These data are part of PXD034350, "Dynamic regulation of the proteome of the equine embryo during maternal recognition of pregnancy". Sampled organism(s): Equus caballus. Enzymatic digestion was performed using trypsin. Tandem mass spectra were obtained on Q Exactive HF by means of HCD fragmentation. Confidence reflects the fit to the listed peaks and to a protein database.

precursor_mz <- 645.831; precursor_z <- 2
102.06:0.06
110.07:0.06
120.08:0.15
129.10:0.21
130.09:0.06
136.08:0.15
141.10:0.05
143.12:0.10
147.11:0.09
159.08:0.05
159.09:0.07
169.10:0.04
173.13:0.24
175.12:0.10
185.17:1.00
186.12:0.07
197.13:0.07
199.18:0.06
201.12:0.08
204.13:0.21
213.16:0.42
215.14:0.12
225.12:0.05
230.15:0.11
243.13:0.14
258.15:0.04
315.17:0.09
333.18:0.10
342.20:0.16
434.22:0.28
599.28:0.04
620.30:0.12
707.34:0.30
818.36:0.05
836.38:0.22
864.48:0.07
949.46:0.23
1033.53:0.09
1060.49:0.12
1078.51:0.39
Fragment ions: 147.11 -> y1 +K | 204.13 -> y2 +G | 333.18 -> y3 +E | 434.22 -> y4 +T | 620.30 -> y5 +W | 707.34 -> y6 +S | 836.38 -> y7 +E | 949.46 -> y8 +L | 1078.51 -> y9 +E | 213.16 -> b2 +VI | 342.20 -> b3 +E | 129.10 -> y1-H2O | 130.09 -> y1-NH3 | 186.12 -> y2-H2O | 315.17 -> y3-H2O | 1060.49 -> y9-H2O | 185.17 -> a2 | 215.14 -> internal IE-CO | 225.12 -> internal IE-H2O | 243.13 -> internal IE | 102.06 -> Imm-E | 159.09 -> Imm-W
Proposed peptide: VIELESWTEGK
Certainty: 0.99
Modifications: none | Elemental formula: C58H91N13O20 | Calculated monoisotopic mass: 1289.6503 Da | Bonds covered: 9 of 10 | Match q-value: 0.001 | Measured neutral mass: 1289.647 Da | Order taken from the database: V1-I2